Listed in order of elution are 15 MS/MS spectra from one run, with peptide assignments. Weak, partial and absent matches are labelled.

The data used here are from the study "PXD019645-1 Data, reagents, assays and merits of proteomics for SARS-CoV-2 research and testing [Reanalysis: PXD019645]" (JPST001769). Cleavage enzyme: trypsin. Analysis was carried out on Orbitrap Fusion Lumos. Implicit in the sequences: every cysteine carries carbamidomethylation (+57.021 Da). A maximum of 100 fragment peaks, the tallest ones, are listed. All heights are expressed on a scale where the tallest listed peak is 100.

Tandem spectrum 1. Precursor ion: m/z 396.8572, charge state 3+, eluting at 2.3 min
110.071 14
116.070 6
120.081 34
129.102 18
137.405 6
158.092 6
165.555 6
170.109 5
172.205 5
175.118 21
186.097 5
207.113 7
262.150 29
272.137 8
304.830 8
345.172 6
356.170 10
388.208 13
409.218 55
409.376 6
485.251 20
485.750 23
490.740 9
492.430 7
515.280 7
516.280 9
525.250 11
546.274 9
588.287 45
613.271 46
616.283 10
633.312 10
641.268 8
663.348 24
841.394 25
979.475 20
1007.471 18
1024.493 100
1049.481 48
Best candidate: no confident match

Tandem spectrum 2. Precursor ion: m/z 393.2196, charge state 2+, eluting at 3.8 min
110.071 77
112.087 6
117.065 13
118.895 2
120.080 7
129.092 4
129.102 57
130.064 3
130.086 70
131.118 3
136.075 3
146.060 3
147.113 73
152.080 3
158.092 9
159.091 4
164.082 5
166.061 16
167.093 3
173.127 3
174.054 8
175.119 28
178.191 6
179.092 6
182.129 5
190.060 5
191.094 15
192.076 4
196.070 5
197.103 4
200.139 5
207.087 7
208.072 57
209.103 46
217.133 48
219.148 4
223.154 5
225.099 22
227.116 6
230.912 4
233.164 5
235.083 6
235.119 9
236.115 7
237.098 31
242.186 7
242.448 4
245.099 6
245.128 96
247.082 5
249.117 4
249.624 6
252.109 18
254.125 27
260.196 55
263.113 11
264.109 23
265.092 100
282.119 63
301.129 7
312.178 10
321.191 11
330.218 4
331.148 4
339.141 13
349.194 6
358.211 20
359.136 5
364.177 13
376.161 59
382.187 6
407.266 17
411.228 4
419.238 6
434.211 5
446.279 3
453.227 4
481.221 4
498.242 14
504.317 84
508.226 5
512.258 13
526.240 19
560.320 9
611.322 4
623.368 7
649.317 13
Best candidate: no reliable match

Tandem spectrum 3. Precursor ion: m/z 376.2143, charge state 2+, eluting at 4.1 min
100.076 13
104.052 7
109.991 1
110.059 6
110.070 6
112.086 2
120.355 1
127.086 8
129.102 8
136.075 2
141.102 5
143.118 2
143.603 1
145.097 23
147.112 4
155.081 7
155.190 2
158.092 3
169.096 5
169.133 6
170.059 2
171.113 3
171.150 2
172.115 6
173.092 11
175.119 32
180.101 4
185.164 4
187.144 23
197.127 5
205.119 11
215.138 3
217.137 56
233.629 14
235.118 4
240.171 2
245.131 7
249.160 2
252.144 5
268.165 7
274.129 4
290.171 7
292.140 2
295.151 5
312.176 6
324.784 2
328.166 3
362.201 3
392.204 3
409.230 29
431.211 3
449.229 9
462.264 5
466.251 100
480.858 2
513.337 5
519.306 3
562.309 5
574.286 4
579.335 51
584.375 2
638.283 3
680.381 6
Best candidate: ATLPGHR, about even, 60%; else ATLGPHR, less likely, 20%
The peaks leave doubt about the order of one residue pair.
Matched peaks, taking the likeliest candidate:
- y1, 175.119
- y2, 312.176
- y4, 466.251
- y4^2, 233.629
- y5, 579.335
- y5^2, 290.171
- y6, 680.381
- b2, 173.092
- y1-NH3, 158.092
- y2-NH3, 295.151
- y4-NH3, 449.229
- y5-NH3, 562.309
- b2-H2O, 155.081
- b3-H2O, 268.165
- a2, 145.097
- internal TL-CO, 187.144
- internal TL-H2O, 197.127
- internal TL, 215.138
- internal PGH, 292.140
- immonium H, 110.070
- immonium R-NH3, 112.086

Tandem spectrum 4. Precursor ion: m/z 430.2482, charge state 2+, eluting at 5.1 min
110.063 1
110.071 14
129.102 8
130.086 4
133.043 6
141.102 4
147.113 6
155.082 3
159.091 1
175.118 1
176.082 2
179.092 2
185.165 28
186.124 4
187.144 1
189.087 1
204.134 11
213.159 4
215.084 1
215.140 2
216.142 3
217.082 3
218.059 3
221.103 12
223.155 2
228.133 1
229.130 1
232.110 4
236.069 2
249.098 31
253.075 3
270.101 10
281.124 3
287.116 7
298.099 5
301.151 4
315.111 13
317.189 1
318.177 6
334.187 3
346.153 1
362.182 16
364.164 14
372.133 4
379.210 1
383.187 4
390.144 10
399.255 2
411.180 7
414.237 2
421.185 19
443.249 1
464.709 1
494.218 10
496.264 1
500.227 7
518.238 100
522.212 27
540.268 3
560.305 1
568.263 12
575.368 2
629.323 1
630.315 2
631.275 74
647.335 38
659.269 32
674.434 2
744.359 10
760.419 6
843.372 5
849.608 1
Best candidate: VISELNGK, highly likely, 95%
Modified residues: none
Chemical formula: C37H66N10O13
Calculated mass: 858.4811 Da
Explained intensity: 20%
Matched peaks:
- y1, 147.113
- y2, 204.134
- y3, 318.177
- y5, 560.305
- y6, 647.335
- y7, 760.419
- b2, 213.159
- y1-H2O, 129.102
- y1-NH3, 130.086
- y2-H2O, 186.124
- y3-NH3, 301.151
- y4-NH3, 414.237
- y6-H2O, 629.323
- y6-NH3, 630.315
- a2, 185.165

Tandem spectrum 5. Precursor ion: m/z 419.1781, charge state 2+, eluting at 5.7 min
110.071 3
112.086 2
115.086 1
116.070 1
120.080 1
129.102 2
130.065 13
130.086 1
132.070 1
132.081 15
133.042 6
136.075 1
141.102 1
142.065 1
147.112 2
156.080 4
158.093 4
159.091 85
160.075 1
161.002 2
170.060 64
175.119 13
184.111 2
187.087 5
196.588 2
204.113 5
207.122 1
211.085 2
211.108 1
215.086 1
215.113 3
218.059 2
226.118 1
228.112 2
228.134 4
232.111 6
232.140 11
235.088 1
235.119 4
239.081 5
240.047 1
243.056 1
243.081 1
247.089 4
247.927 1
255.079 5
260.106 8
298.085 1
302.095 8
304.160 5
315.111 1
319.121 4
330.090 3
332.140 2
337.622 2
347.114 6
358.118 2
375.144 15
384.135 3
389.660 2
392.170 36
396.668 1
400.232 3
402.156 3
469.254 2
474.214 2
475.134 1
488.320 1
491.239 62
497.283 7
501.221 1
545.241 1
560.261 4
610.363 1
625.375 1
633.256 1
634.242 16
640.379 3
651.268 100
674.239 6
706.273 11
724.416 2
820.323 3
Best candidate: unknown

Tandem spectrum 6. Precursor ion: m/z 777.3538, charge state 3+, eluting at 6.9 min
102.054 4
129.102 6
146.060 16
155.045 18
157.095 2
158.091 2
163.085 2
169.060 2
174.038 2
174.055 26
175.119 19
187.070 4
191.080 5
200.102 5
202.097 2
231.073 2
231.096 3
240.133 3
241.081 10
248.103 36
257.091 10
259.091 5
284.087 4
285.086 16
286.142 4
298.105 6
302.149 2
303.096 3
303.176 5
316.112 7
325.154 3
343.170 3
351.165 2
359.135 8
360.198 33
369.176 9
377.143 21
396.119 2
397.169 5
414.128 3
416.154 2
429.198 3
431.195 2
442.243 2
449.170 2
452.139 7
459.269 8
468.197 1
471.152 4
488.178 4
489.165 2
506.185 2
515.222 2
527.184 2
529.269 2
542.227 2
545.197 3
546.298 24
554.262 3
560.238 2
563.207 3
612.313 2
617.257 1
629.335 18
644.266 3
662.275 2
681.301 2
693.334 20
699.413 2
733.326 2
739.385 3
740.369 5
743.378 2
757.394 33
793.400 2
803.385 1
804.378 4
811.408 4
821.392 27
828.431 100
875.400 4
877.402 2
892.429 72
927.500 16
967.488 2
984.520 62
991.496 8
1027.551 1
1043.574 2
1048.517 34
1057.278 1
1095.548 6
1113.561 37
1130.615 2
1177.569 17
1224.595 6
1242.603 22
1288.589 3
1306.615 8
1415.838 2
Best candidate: unknown

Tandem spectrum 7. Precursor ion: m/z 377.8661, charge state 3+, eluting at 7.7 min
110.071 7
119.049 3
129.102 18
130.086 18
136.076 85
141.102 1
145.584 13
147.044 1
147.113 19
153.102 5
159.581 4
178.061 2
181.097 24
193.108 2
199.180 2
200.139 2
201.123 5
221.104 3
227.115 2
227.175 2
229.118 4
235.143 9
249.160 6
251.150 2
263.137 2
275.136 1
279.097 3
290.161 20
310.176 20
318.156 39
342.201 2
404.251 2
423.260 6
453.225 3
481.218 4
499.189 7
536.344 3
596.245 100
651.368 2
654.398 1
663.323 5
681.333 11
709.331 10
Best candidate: no confident match

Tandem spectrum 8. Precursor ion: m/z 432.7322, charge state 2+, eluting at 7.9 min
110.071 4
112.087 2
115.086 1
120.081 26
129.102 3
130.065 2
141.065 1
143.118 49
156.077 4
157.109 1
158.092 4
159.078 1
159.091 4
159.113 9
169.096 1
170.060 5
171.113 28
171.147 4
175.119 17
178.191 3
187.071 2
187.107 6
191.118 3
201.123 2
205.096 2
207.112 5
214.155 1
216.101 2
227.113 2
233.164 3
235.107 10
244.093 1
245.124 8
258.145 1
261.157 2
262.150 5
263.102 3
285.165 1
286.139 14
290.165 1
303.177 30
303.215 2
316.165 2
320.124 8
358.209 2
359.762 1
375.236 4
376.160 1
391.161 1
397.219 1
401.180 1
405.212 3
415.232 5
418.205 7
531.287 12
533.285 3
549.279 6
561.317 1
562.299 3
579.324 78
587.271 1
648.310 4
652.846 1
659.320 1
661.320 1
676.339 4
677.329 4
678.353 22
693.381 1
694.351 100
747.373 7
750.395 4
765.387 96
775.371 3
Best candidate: VADFGLSR, highly likely, 85%
Modified residues: none
Chemical formula: C38H61N11O12
Calculated mass: 863.4501 Da
Explained intensity: 74%
Matched peaks:
- y1, 175.119
- y2, 262.150
- y3, 375.236
- y5, 579.324
- y5^2, 290.165
- y6, 694.351
- y7, 765.387
- b2, 171.113
- b3, 286.139
- y1-H2O, 157.109
- y1-NH3, 158.092
- y2-NH3, 245.124
- y3-NH3, 358.209
- y4-NH3, 415.232
- y5-H2O, 561.317
- y5-NH3, 562.299
- y6-H2O, 676.339
- y6-NH3, 677.329
- y7-H2O, 747.373
- a2, 143.118
- a3, 258.145
- internal AD, 187.071
- internal LS, 201.123
- internal FG, 205.096
- internal DF-CO, 235.107
- internal DF, 263.102
- internal DFG, 320.124
- internal ADFG, 391.161
- internal FGLS, 405.212
- immonium R-NH3, 112.087
- immonium F, 120.081

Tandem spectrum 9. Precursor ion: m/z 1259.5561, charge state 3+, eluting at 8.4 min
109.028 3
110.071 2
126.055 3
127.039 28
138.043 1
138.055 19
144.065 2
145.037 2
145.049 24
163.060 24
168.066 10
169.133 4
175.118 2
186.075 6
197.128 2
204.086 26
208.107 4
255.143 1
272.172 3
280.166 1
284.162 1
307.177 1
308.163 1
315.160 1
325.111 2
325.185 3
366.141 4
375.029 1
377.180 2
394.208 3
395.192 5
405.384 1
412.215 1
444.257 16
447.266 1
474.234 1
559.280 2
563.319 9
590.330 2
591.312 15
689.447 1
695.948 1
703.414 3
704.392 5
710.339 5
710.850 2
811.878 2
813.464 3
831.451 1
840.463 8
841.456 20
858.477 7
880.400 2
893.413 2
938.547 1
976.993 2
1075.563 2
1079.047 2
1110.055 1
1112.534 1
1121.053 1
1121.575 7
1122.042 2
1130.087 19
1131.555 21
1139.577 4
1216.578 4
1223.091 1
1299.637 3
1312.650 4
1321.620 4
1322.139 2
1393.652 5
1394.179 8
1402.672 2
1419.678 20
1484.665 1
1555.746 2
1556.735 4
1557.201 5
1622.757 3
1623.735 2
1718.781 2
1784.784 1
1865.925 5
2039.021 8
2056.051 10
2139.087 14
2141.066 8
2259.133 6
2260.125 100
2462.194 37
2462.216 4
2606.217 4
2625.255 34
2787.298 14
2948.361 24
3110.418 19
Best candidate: not identified

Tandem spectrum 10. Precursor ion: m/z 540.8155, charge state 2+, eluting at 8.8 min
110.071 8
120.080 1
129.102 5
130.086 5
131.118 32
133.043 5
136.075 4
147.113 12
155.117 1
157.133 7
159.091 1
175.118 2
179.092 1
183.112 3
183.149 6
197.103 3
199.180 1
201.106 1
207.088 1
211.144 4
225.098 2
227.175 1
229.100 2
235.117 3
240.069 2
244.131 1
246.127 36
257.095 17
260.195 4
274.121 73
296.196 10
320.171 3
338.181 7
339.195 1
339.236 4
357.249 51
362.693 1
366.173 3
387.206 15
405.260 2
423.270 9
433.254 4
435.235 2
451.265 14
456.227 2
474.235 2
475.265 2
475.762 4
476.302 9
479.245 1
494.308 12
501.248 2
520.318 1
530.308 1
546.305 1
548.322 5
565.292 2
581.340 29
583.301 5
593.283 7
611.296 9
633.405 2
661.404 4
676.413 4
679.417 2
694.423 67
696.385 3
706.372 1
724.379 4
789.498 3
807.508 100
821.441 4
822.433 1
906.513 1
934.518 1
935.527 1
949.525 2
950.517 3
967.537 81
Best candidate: no reliable match

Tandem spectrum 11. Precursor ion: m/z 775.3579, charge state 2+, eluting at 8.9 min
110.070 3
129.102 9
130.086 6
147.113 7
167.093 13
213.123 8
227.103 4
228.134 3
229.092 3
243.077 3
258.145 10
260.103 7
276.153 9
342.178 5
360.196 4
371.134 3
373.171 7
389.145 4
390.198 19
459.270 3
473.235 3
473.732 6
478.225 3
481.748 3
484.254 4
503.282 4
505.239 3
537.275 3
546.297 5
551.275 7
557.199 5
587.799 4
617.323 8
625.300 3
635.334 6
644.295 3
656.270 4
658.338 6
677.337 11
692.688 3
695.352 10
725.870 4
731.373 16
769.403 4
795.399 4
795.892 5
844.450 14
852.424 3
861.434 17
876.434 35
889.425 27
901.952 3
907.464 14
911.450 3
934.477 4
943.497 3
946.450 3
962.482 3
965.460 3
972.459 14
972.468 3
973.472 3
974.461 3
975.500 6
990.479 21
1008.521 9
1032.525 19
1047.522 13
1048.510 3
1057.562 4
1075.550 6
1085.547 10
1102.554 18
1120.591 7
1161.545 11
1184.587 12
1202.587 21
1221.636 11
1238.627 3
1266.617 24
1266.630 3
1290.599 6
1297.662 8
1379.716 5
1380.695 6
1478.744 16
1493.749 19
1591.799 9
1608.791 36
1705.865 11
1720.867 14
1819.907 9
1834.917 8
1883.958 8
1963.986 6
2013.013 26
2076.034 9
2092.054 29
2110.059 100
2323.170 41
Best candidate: not identified

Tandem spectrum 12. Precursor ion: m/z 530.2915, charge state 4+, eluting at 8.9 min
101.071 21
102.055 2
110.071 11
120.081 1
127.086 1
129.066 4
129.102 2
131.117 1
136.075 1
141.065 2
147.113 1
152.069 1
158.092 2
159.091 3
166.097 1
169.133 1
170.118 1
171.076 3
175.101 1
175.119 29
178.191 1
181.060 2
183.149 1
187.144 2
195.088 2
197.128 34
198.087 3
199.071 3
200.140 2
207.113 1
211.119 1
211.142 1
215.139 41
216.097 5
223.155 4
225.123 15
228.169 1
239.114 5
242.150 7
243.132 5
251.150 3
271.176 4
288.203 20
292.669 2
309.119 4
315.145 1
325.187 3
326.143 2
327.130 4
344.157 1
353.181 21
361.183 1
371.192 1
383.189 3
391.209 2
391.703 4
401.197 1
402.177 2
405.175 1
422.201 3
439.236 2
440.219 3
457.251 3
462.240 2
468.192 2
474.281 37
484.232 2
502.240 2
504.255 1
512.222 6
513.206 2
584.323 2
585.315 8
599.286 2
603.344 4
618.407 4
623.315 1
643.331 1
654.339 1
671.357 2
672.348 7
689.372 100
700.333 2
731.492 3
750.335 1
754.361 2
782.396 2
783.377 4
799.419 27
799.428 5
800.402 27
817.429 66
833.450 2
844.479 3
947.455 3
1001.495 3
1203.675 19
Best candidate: HIGKPLLGGPFSLTTHTGER, highly likely, 90%
Modified residues: none
Chemical formula: C95H152N28O27
Calculated mass: 2117.1382 Da
Explained intensity: 10%
Matched peaks:
- y1, 175.119
- y3, 361.183
- y4, 462.240
- y5, 599.286
- y6, 700.333
- y7^2, 401.197
- y9, 1001.495
- y11^2, 623.315
- b2, 251.150
- y1-NH3, 158.092
- y3-NH3, 344.157
- y7-H2O, 783.377
- a2, 223.155
- immonium E, 102.055
- immonium H, 110.071
- immonium F, 120.081

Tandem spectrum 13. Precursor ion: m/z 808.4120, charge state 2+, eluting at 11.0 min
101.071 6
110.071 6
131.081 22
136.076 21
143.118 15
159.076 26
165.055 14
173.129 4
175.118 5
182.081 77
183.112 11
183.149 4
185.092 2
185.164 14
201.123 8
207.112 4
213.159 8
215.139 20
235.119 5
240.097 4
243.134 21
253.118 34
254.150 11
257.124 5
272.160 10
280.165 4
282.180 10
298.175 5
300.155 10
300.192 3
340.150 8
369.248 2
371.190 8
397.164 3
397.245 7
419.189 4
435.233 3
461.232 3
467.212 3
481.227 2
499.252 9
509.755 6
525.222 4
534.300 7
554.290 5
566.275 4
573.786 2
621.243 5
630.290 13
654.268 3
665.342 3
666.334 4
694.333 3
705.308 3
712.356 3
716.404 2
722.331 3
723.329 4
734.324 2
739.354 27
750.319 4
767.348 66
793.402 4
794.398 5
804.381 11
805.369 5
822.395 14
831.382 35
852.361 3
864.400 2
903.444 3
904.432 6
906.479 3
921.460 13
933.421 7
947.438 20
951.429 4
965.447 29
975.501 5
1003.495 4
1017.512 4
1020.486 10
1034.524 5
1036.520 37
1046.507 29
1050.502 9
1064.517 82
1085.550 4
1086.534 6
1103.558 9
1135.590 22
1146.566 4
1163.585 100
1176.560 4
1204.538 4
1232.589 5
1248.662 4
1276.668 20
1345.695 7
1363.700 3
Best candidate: none found

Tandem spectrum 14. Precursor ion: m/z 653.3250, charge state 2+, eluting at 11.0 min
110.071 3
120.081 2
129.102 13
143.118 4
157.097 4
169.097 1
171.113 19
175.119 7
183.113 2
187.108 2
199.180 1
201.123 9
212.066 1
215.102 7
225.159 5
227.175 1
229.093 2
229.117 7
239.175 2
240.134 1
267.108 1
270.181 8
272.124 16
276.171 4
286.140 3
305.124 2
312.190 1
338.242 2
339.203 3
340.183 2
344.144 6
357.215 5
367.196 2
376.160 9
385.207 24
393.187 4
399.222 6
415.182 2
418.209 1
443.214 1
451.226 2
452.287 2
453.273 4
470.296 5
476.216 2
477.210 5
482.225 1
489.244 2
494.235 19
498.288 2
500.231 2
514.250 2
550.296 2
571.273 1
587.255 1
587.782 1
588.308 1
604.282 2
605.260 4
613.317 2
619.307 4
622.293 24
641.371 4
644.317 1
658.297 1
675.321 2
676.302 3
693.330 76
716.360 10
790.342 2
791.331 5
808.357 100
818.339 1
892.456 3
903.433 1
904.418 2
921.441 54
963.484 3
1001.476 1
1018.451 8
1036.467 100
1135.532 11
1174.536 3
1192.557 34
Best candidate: GVIDM[Oxidation]GNSLIDR, less likely, 25%
Matched peaks:
- y1, 175.119
- y8, 921.441
- y9, 1036.467
- b2, 157.097
- b3, 270.181
- b4, 385.207
- b8, 790.342
- b9, 903.433
- y8-NH3, 904.418
- y9-H2O, 1018.451
- b4-H2O, 367.196
- a2, 129.102
- a4, 357.215
- parent-H2O^2, 644.317

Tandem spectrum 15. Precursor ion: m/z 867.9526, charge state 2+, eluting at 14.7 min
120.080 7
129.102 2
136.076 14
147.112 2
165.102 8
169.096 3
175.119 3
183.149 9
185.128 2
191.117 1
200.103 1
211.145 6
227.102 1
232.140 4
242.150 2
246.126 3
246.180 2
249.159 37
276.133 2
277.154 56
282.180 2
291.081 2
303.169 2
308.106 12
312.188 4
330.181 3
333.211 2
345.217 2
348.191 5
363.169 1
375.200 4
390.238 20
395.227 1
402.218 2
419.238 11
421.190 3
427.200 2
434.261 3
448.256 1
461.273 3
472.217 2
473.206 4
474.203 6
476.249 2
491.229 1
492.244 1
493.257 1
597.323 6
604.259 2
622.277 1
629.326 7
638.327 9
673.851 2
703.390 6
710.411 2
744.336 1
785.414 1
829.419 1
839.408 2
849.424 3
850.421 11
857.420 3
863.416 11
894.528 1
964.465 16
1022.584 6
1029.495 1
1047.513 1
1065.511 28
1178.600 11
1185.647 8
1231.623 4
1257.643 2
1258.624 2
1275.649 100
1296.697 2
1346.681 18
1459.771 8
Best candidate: unassigned